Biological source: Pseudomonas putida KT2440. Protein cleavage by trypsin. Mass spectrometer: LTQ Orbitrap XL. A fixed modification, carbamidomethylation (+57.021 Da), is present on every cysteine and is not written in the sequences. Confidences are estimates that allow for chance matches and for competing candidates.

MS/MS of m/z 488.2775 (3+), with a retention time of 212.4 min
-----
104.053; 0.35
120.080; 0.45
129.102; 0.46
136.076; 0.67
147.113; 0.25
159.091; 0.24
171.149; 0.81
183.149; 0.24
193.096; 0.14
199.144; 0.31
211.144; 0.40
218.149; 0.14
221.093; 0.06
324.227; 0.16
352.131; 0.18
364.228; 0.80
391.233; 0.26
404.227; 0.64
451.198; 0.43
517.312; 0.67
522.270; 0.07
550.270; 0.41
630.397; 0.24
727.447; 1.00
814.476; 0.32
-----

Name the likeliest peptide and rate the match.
{"VVGYMVSPLLWAK": "almost certain"}

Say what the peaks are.
y6 727.447
a2 171.149
y6++ 364.228
y4 517.312
Y immonium 136.076
y3 404.227
y1-H2O 129.102
internal VGYM 451.198
b5 550.270
internal PL 211.144
M immonium 104.053
y7 814.476
b2 199.144
y1 147.113
internal PL-CO 183.149
W immonium 159.091
y5 630.397
internal GYM 352.131
internal PLL 324.227
internal GY-CO 193.096
y2 218.149
a5 522.270
internal GY 221.093

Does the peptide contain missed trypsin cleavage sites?
None were missed.

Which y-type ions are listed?
y1, y2, y3, y4, y5, y6 and y7.

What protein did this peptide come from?
DNA topoisomerase 1 (topA, Q88KZ9), residues 180 to 192.

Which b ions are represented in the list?
b2 and b5.